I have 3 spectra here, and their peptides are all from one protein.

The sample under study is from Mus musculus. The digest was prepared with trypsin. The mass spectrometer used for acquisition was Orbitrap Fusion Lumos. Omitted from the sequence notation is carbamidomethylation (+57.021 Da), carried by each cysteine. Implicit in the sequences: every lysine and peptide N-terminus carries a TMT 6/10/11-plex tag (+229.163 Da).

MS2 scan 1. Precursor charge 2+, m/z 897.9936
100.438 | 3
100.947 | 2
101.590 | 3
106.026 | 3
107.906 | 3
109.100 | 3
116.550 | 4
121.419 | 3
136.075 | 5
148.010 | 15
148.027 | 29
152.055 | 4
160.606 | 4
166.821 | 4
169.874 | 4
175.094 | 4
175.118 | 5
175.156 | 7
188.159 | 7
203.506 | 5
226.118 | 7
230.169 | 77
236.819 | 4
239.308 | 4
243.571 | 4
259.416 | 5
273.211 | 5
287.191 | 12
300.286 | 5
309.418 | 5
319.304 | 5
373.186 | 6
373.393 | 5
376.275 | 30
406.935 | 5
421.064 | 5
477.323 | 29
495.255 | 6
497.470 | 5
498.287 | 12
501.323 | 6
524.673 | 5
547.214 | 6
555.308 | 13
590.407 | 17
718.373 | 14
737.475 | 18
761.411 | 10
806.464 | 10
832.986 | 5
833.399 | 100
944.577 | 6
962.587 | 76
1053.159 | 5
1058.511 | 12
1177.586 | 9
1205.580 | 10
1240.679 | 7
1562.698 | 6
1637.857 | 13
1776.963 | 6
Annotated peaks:
y1 376.275
y2 477.323
y3 590.407
y4 737.475
y6 962.587
y8 1240.679
b1 287.191
b3 498.287
b4 555.308
b5 718.373
b6 833.399
b8 1058.511
b9 1205.580
y6-18 944.577
a9 1177.586
internal-PQ 226.118
internal-PQF 373.186
internal-PNGYD 547.214
Imm-Y 136.075
cleaved tag 230.169
Plausible peptides:
1. GPNGYDPQFITK [99%]

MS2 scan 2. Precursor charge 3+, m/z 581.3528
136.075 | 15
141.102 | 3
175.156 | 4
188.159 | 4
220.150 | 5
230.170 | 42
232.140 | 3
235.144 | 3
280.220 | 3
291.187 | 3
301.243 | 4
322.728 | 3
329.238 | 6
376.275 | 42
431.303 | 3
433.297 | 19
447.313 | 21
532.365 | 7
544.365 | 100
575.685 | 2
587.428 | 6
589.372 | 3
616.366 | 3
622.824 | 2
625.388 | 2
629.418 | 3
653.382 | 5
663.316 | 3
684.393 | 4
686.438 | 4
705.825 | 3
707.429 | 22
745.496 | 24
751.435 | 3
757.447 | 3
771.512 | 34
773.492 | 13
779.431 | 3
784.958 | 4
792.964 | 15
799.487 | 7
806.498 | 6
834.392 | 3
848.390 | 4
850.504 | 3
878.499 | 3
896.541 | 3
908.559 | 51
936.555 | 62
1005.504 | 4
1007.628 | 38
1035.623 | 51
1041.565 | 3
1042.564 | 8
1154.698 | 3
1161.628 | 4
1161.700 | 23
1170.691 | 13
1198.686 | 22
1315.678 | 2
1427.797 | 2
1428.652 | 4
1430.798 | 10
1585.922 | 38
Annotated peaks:
y1 376.275
y2 447.313
y3 544.365
y4 707.429
y5 806.498
b1 587.428
b2(2+) 322.728
b3 773.492
b4 936.555
b5 1035.623
b6 1198.686
a3 745.496
a4 908.559
a5 1007.628
a6 1170.691
Imm-Y 136.075
cleaved tag 230.170
Plausible peptides:
1. KGEYVYPAK [99%]

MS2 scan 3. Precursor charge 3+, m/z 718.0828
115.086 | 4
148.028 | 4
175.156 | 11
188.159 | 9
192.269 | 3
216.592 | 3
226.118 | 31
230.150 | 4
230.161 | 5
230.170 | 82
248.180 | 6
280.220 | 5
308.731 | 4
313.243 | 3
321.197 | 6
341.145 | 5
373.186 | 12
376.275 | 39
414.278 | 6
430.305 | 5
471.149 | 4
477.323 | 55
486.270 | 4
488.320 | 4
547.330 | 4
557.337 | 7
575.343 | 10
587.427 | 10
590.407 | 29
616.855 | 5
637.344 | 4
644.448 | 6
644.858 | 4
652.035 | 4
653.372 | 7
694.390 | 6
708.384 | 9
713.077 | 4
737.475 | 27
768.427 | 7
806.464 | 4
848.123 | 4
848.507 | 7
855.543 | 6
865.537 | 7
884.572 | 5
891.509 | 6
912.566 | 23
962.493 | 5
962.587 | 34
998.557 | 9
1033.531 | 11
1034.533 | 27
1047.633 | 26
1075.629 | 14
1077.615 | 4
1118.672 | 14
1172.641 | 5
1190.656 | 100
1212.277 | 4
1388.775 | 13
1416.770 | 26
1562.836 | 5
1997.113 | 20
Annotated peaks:
y1 376.275
y2 477.323
y3 590.407
y4 737.475
y5 865.537
y6 962.587
y7 1077.615
b1 587.427
b2 644.448
b4 855.543
b5 912.566
b6 1075.629
b7 1190.656
b9(2+) 708.384
b10 1562.836
y2-18(2+) 230.161
y5-17 848.507
b7-18 1172.641
a5 884.572
a6 1047.633
internal-PQ 226.118
internal-DPQ 341.145
internal-PQF 373.186
internal-PQFI 486.270
cleaved tag 230.170
Plausible peptides:
1. KGPNGYDPQFITK [99%]

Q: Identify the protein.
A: Putative helicase MOV-10 (Mov10, P23249).

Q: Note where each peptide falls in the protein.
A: KGEYVYPAK (603-611), KGPNGYDPQFITK (716-728), GPNGYDPQFITK (717-728).

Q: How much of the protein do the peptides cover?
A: 2% coverage, from 22 of 1004 residues.